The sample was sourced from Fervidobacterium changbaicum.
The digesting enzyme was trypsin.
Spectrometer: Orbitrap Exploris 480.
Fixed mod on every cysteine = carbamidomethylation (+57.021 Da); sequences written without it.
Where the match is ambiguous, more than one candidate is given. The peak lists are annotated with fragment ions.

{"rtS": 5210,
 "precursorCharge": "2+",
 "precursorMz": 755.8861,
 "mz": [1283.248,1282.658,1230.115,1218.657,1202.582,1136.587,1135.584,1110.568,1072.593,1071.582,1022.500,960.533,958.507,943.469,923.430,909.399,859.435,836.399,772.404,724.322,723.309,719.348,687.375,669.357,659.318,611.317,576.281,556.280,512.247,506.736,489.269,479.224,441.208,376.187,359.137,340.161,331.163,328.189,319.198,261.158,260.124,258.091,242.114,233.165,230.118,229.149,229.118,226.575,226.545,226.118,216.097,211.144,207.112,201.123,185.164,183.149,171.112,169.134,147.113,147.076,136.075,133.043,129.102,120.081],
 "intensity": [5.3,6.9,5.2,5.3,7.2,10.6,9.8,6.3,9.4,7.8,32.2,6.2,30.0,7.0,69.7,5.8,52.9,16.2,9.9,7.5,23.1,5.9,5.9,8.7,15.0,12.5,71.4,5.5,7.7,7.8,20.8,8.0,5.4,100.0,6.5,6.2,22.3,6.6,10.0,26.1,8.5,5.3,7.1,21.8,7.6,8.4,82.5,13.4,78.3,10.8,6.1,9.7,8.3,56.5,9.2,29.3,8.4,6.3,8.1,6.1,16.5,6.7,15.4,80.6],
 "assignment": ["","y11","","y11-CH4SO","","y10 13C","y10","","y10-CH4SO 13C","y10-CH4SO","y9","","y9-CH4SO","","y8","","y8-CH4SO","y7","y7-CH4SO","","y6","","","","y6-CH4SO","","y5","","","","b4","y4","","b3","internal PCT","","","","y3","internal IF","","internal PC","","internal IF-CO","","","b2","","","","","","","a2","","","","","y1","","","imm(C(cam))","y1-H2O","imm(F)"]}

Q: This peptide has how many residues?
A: 13 residues long.

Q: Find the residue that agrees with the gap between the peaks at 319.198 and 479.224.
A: Gap: 160.026 | Match: cysteine (C) with carbamidomethylation | Residue mass: 160.031

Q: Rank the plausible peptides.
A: DIFLVSIM[+15.9949]PCTAK
Posterior probability: 0.99

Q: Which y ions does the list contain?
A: y1, y3, y4, y5, y6, y7, y8, y9, y10 and y11.

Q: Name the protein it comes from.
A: 4Fe-4S dicluster domain-containing protein (CBS1_01710, A0ABX5QQC3), residues 342 to 354.

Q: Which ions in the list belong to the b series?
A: b2, b3 and b4.